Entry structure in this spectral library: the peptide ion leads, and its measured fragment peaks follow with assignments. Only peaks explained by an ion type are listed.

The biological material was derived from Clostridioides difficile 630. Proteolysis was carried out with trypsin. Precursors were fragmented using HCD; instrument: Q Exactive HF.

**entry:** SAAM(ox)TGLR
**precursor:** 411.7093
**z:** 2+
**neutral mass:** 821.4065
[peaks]
115.087 | 16 "int(AA-28)"
131.082 | 100 "a2"
143.081 | 10 "int(AA)"
158.093 | 6 "y1-17"
159.077 | 62 "b2"
175.119 | 27 "y1"
212.104 | 6 "b3-18"
219.080 | 8 "int(AM(ox))"
230.114 | 16 "b3"
288.153 | 9 "y5-18^2+"
297.156 | 10 "y5^2+"
300.678 | 13 "y6-64^2+"
323.669 | 12 "y6-18^2+"
332.677 | 6 "y6^2+"
345.224 | 22 "y3"
428.260 | 12 "y4-18"
446.273 | 59 "y4"
529.311 | 38 "y5-64"
575.298 | 5 "y5-18"
593.307 | 29 "y5"
600.347 | 69 "y6-64"
646.335 | 5 "y6-18"
664.345 | 42 "y6"
Match confidence: firm

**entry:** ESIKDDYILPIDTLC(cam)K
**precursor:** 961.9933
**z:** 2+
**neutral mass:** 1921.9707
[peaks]
129.102 | 65 "y1-18"
133.042 | 7 "Imm-C(cam)"
136.076 | 8 "Imm-Y"
147.113 | 10 "y1"
199.071 | 7 "b2-18"
217.083 | 9 "b2"
307.145 | 41 "y2"
312.154 | 9 "b3-18"
326.171 | 11 "int(PID)"
420.227 | 8 "y3"
521.276 | 27 "y4"
555.276 | 12 "b5-18"
573.292 | 8 "b5"
670.303 | 11 "b6-18"
688.316 | 12 "b6"
797.413 | 6 "y13^2+"
846.438 | 100 "y7"
959.522 | 44 "y8"
964.457 | 7 "b8"
1059.525 | 6 "b9-18"
1072.595 | 24 "y9"
1077.543 | 12 "b9"
1350.687 | 8 "y11"
1465.708 | 23 "y12"
Match confidence: firm